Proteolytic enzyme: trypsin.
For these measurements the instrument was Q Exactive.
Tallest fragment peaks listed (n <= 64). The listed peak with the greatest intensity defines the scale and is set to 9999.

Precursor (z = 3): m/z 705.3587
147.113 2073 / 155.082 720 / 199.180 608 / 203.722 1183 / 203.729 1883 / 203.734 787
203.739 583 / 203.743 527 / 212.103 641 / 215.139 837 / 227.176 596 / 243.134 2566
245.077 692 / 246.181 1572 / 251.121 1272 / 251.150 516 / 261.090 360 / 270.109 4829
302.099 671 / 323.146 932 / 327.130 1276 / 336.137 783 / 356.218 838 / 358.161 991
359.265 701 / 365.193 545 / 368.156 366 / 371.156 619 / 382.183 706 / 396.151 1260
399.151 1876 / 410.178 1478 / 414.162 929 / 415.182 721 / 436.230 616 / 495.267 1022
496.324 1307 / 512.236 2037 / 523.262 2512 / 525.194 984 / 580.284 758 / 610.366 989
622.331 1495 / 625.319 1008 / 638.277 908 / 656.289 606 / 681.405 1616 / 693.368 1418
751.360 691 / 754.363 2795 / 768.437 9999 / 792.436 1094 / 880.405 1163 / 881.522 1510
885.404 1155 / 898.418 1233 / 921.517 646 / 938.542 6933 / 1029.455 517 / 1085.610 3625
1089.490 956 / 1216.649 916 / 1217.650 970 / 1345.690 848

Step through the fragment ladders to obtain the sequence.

The neutral mass calculated from the precursor m/z 705.3587 and charge 3+ is 2113.054 Da.

y fragments, read from the C-terminus, starting with one water and one proton (19.018):
y1 147.113: +128.095 = K
y2 246.181: +99.068 = V
y3 359.265: +113.084 = L/I
y4 496.324: +137.059 = H
y5 610.366: +114.042 = N
y6 681.405: +71.039 = A
y7 768.437: +87.032 = S
y8 881.522: +113.085 = L/I
y9 938.542: +57.020 = G
y10 1085.610: +147.068 = F
y11 1216.649: +131.039 = M
y12 1345.690: +129.041 = E
Step from the final y ion to the whole peptide (MH+): 768.37 = a gap (residues unknown)

The b series is read from the N-terminus and starts from a proton (1.007):
b 414.162: +413.155 = a gap (residues unknown)
b 656.289: +242.127 = a gap that fits E + L/I, or K + N (order open)
b 898.418: +242.129 = a gap that fits E + L/I, or K + N (order open)
b 1029.455: +131.037 = M

The complement of y 1345.690 lies 113.09 from b 656.289: L/I

Result: (413.155 Da)(242.127 Da)LEMFGLSANHLVK, incomplete where a mass is shown. Read L as L or I.

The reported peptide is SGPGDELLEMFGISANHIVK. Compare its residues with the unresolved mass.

413.155: SGPGD, 413.155 by calculation
242.127: EL, 242.127 by calculation
Peptide mass: 2113.051 Da (calculated).

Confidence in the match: very high
Annotation: y7 = 768.44; y9 = 938.54; internal PGD = 270.11; y10 = 1085.61; internal EL = 243.13; y1 = 147.11; internal PGDEL = 512.24; internal PGDE = 399.15; y6 = 681.41; y2 = 246.18; y8 = 881.52; internal SANH = 410.18; y4 = 496.32; internal GPGD = 327.13; b5-H2O = 396.15; b9 = 898.42; b9-H2O = 880.41; internal PGDELL = 625.32; internal DEL = 358.16; y5 = 610.37; b6-H2O = 525.19; y11 iso1 = 1217.65; internal ANH = 323.15; b5 = 414.16; y11 = 1216.65; b7-H2O = 638.28; y12 = 1345.69; internal ELL = 356.22; internal EL-CO = 215.14; internal MFG = 336.14; internal GDEL = 415.18; internal GP = 155.08; y3 = 359.27; internal DE = 245.08; b8-H2O = 751.36; internal GDE = 302.10; y9-NH3 = 921.52; internal GPG = 212.10; internal ANHI = 436.23; internal LL-CO = 199.18; b7 = 656.29; internal LL = 227.18; internal NHI = 365.19; b10 = 1029.46; internal HI = 251.15; internal EM = 261.09